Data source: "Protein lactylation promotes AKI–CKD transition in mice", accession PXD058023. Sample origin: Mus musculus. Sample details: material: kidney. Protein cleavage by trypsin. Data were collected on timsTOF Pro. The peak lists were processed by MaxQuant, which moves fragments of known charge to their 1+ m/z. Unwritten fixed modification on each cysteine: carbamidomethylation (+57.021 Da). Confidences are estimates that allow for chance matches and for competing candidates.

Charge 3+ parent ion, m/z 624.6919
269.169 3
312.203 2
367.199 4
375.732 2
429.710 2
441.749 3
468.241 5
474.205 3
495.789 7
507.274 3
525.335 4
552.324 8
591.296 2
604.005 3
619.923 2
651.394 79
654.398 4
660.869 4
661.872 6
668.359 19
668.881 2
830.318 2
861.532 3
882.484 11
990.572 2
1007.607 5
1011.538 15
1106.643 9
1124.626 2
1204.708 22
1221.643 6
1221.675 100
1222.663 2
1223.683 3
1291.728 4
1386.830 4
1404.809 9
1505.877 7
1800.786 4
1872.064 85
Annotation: 367.199: y_3, 468.241: y_4, 668.359: y_6, 882.484: y_7, 441.749: y_7^2, 1011.538: y_8, 1124.626: y_9, 1221.675: y_10, 660.869: y_11^2, 552.324: b_5, 651.394: b_6, 861.532: b_8, 990.572: b_9, 495.789: b_9^2, 1204.708: b_10, 1291.728: b_11, 1404.809: b_12, 1505.877: b_13, 1386.830: b_12-H2O, 1872.064: precursor
Matches: {"RQPGLVPLEK[+86.0368]SITYGK": "good, 90%"}
Modified residues: hydroxyisobutyrylation on K10
Chemical formula: C85H142N22O25
Calculated monoisotopic mass: 1871.0516 Da
Backbone bonds with an ion: 9 of 15
Organism: Mus musculus